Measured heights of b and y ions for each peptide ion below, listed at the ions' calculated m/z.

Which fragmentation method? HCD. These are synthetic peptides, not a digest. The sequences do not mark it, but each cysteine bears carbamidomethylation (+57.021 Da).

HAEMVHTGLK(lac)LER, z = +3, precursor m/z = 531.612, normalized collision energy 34
175.119	279	y1
209.103	412	b2
304.162	70	y2
309.184	15	y4²⁺
338.146	134	b3
353.160	311	b6²⁺
365.727	26	y5²⁺
394.237	9	y6²⁺
403.684	117	b7²⁺
417.246	177	y3
432.195	101	b8²⁺
444.761	25	y7²⁺
469.186	315	b4
488.737	32	b9²⁺
513.291	182	y8²⁺
562.825	26	y9²⁺
568.255	669	b5
588.795	67	b10²⁺
617.362	304	y4
628.345	39	y10²⁺
645.337	8	b11²⁺
692.866	50	y11²⁺
705.314	57	b6
709.858	9	b12²⁺
728.385	139	y12²⁺
730.446	168	y5
787.467	897	y6
806.361	8	b7
863.383	10	b8
888.515	999	y7
976.467	21	b9
1025.574	259	y8
1124.642	44	y9
1255.683	13	y10

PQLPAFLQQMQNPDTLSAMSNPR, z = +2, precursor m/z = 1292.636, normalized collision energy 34
175.119	173	y1
226.119	999	b2
272.172	257	y2
339.203	503	b3
386.215	78	y3
473.247	230	y4
507.293	122	b5
604.287	124	y5
654.361	282	b6
675.324	121	y6
762.356	282	y7
767.445	79	b7
875.440	86	y8
895.504	72	b8
976.488	518	y9
1091.515	87	y10
1154.603	57	b10
1188.568	898	y11
1302.611	410	y12
1430.669	292	y13
1561.710	299	y14
1689.768	252	y15
1817.827	125	y16
1930.911	112	y17

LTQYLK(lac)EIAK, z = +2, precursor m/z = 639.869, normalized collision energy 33
147.113	188	y1
215.139	279	b2
218.150	226	y2
331.234	170	y3
343.198	80	b3
387.242	65	y6²⁺
460.277	239	y4
506.261	52	b4
660.393	560	y5
773.477	671	y6
936.540	999	y7
948.504	34	b7
1064.599	355	y8
1165.646	163	y9